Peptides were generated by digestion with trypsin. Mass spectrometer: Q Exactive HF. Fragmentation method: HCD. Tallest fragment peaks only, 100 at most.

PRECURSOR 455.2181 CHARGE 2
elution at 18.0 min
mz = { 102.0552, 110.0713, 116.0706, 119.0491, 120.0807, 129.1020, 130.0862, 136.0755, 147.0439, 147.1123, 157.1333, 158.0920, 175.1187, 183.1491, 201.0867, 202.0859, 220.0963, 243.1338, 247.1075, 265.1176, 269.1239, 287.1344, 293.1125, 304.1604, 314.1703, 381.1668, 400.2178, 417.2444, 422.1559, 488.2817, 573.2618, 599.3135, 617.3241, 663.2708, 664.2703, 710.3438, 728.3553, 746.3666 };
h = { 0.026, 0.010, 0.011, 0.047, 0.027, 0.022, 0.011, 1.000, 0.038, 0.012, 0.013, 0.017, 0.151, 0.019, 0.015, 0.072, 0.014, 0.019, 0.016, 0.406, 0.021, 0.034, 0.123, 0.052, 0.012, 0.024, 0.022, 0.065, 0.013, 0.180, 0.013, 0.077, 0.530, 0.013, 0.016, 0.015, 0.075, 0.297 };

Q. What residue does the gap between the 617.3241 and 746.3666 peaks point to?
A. A residue mass of 129.0426, that of glutamate (E), matches the observed gap of 129.0425.

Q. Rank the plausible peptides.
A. YEEALER (0.99)

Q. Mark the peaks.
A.
102.06: immonium E
136.08: immonium Y
158.09: y1-NH3
175.12: y1
201.09: int(EA)
243.13: int(LE)
265.12: a2
287.13: y2-NH3
293.11: b2
304.16: y2
314.17: int(EAL)
400.22: y3-NH3
417.24: y3
422.16: b3
488.28: y4
599.31: y5-H2O
617.32: y5
728.36: y6-H2O
746.37: y6

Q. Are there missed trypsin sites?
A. None.

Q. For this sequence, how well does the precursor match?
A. With a calculated m/z of 455.2193, the error comes to -2.5 ppm.